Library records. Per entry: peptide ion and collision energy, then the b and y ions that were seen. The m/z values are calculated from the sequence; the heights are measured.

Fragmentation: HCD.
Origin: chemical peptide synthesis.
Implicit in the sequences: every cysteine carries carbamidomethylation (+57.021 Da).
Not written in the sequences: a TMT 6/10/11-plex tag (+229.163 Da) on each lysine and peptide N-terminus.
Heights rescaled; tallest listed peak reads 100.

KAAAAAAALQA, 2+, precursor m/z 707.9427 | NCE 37
218.11 5 y2
331.20 1 y3
436.29 36 b5²⁺
471.81 79 b6²⁺
507.33 100 b7²⁺
542.85 58 b8²⁺
587.43 5 b1
599.39 4 b9²⁺
658.47 3 b2
663.42 1 b10²⁺
729.50 5 b3
800.54 6 b4
871.58 8 b5
942.61 9 b6
1013.65 11 b7
1084.69 10 b8
1197.77 1 b9

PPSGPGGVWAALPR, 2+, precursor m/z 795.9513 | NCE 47
175.12 90 y1
272.17 90 y2
327.22 20 b1
385.26 16 y3
456.29 28 y4
511.31 28 b3
527.33 15 y5
713.41 16 y6
722.40 16 b6
779.42 87 b7
878.49 100 b8
1023.57 15 y10
1064.57 15 b9
1080.59 11 y11
1135.61 9 b10
1167.63 10 y12
1264.68 15 y13

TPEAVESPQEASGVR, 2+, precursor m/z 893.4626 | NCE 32
175.12 13 y1
331.22 89 b1
418.24 3 y4
489.28 17 y5
557.31 16 b3
618.32 2 y6
628.35 13 b4
727.42 12 b5
746.38 1 y7
843.43 16 y8
856.46 19 b6
930.46 28 y9
943.49 16 b7
1059.51 18 y10
1158.57 12 y11
1168.60 3 b9
1229.61 19 y12
1297.65 6 b10
1358.65 5 y13
1368.68 3 b11
1455.71 100 y14
1512.74 4 b13
1611.81 4 b14

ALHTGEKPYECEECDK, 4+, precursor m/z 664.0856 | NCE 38
246.15 1 y2²⁺
276.18 38 b3²⁺
301.21 26 b1
326.17 12 y3²⁺
326.70 23 b4²⁺
355.21 13 b5²⁺
376.28 99 y1
399.24 46 b7³⁺
414.29 70 b2
419.73 22 b6²⁺
431.60 13 b8³⁺
485.95 15 b9³⁺
491.30 69 y2
528.96 27 b10³⁺
551.35 28 b3
582.31 13 b11³⁺
598.36 100 b7²⁺
625.32 9 b12³⁺
646.89 3 b8²⁺
651.33 66 y3
668.34 5 b13³⁺
709.42 2 b5
728.42 9 b9²⁺
729.81 2 y9²⁺
780.38 27 y4
792.94 17 b10²⁺
838.46 6 b6
872.96 4 b11²⁺
908.44 2 y10²⁺
909.42 10 y5
937.48 6 b12²⁺
1001.47 4 y12²⁺
1002.00 7 b13²⁺
1051.99 2 y13²⁺
1069.45 6 y6
1198.49 2 y7
1458.61 1 y9

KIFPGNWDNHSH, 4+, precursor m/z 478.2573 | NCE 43
156.08 62 y1
190.59 3 y3²⁺
243.11 25 y2
247.61 2 y4²⁺
294.22 48 b1²⁺
350.76 75 b2²⁺
380.17 8 y3
398.16 1 y6²⁺
424.29 100 b3²⁺
472.82 4 b4²⁺
494.21 5 y4
501.33 32 b5²⁺
558.35 14 b6²⁺
587.43 16 b1
609.24 6 y5
700.51 6 b2
708.91 1 b8²⁺
795.32 1 y6
847.58 5 b3